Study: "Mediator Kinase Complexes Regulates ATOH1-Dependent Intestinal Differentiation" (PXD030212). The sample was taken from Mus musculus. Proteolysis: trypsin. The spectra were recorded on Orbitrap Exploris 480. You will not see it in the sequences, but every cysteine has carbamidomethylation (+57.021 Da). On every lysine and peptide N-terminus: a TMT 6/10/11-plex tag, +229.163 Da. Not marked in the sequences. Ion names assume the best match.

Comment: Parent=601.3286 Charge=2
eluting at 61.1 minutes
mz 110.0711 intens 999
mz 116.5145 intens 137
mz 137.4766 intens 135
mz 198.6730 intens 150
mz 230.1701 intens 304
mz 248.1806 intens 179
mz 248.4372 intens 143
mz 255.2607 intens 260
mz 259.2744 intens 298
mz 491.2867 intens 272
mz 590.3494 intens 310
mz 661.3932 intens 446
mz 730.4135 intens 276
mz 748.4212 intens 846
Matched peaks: 491.2867 [b2]; 590.3494 [b3]; 661.3932 [b4]; 748.4212 [b5]; 730.4135 [b5-H2O]; 110.0711 [imm. H]; 230.1701 [whole tag]
Sequences that fit:
- NFVASHIAN	probable, 95%
Mods: only the fixed ones
Elemental formula: C51[13C]4H85N14[15N]O15
Mass error: -2.3 ppm
Share of listed intensity explained: 73%
Bonds covered: 4 of 8
Source protein: Apolipoprotein B-100 (Apob, E9Q414)
Protein positions: 591-599
Protein's organism: Mus musculus
Cleavage: one end was not made by the enzyme
Residues the ladder does not order: N1-F2, H6-N9